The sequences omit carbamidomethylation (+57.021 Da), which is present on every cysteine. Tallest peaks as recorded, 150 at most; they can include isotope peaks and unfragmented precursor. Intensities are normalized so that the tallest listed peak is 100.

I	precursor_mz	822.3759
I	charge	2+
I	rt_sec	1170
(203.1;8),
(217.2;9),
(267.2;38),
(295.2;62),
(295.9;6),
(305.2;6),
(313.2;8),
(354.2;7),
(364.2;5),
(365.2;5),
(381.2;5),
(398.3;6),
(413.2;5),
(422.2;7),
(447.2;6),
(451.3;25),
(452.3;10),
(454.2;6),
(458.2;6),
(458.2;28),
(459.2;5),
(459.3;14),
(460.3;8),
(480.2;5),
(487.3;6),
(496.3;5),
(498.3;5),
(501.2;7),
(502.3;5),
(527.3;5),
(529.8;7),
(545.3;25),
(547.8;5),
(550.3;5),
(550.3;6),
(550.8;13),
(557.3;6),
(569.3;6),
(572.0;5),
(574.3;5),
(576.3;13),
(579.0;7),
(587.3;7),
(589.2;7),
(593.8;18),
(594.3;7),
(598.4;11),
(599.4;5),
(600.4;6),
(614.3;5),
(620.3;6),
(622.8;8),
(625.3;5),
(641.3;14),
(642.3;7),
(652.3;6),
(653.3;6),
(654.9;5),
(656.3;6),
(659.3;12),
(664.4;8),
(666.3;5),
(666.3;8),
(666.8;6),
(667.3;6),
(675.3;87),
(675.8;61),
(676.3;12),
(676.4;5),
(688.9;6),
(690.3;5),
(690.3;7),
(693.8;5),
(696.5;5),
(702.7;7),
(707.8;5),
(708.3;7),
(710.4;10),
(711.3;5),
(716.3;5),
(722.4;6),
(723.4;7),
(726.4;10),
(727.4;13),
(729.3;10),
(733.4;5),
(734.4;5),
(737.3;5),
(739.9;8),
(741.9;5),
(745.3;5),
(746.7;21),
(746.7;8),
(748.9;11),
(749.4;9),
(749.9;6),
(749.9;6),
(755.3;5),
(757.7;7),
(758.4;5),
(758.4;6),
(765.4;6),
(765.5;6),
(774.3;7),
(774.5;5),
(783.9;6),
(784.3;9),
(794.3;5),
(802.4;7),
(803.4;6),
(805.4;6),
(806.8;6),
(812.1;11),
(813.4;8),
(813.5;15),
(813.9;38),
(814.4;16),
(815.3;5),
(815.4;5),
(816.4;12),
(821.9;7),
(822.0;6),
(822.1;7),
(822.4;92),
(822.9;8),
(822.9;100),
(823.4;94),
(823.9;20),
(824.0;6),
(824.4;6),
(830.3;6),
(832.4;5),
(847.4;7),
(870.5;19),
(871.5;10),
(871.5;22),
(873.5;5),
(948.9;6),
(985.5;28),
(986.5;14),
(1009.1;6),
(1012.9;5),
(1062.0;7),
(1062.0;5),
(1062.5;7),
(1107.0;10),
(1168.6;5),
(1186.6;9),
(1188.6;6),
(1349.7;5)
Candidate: FFYSNN[Deamidated]GSQFYIR, 80%; FFYSNNGSQ[Deamidated]FYIR, 10%
From protein: 1,3-beta-glucanosyltransferase GAS1 (GAS1, P22146) | Protein positions: 35-47
Fragment annotation under the best match: 675.3 y11++, 295.2 b2, 267.2 a2, 985.5 y8, 458.2 b3, 451.3 y3, 545.3 b4, 870.5 y7, 593.8 y10++, 813.5 y6, 986.5 y8 M+1, 641.3 b5-H2O, 659.3 b5, 598.4 y4, 748.9 y12++, 871.5 y7 M+1, 452.3 y3 M+1, 726.4 y5, 1186.6 y10, 708.3 y5-H2O, 774.3 b6, 1349.7 y11, 527.3 b4-H2O, 599.4 y4 M+1, 1168.6 y10-H2O, 459.2 b3 M+1

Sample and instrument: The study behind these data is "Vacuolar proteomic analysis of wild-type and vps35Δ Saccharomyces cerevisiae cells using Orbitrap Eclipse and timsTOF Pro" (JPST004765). Organism(s): Saccharomyces cerevisiae. The sample: strain: BY4741; material: isolated vacuoles; genotype: vps35 deletion; time: stationary phase. The digestion used trypsin. MS2 resolution: low (0.5 m/z tolerance).